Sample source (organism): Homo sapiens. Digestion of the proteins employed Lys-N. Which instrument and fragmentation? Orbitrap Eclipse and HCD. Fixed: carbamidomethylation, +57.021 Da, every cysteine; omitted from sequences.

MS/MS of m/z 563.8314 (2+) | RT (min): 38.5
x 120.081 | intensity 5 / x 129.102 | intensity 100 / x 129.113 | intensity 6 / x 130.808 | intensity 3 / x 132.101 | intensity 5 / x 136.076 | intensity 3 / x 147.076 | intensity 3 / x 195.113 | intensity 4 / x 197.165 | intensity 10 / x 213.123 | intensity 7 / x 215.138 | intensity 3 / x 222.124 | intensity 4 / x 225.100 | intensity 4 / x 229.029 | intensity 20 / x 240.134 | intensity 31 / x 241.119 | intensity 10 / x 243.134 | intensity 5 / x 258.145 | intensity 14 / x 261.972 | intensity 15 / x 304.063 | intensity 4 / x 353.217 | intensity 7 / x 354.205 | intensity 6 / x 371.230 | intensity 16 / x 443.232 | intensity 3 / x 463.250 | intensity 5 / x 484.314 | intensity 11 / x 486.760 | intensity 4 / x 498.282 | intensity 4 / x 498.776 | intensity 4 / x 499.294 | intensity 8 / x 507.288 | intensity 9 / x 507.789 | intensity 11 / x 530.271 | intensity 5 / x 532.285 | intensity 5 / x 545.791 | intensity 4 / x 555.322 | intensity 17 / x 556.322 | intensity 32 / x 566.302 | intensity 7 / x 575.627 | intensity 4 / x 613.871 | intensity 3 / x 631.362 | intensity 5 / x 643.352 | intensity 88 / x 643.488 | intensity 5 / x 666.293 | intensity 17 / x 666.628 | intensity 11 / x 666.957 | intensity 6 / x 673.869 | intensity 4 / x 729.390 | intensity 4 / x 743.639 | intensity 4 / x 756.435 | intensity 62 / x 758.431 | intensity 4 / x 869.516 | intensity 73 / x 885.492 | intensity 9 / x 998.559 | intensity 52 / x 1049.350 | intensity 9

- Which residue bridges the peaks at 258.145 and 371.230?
  A difference of 113.085 is observed; it matches leucine or isoleucine (L/I), residue mass 113.084.

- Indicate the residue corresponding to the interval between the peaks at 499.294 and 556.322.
  The gap equals 57.028 and corresponds to glycine (G), which has a residue mass of 57.021.

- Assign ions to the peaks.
  imm(R)	129.113
y1	132.101
int. EL-CO	215.138
b2-H2O	240.134
b2-NH3	241.119
int. EL	243.134
b2	258.145
b3-H2O	353.217
b3-NH3	354.205
b3	371.230
b4	484.314
b9^2	498.282
y4	499.294
precursor-NH3^2	555.322
y5	556.322
y6	643.352
y7	756.435
y8	869.516
y9	998.559

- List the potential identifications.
  KELLSGPNRL - 0.99

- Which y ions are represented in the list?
  y1, y4, y5, y6, y7, y8 and y9.

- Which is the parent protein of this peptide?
  Phosphoglucomutase-1 (PGM1, P36871), residues 209 to 218.

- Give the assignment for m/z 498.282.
  The peak at m/z 498.282 is b9^2: the first 9 residues (KELLSGPNR), charge 2+.